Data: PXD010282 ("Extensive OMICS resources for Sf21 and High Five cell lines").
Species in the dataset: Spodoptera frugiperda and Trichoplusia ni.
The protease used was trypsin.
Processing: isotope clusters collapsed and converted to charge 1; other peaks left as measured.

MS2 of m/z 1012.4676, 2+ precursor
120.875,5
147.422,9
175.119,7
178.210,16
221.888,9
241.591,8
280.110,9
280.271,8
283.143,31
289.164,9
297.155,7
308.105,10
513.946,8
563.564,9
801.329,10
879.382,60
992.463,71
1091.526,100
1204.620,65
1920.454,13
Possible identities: {"FYSGDSYIVLSTTGDENR": "90%"}
Modified residues: none; Calculated mass: 2022.9171 Da; Precursor error: +1.8 ppm; Backbone bonds with an ion: 6 of 17; Species: Trichoplusia ni; Measured neutral mass: 2022.921 Da
Fragment matches:
- y1, 175.119
- y2, 289.164
- y8, 879.382
- y9, 992.463
- y10, 1091.526
- y11, 1204.620
- a2, 283.143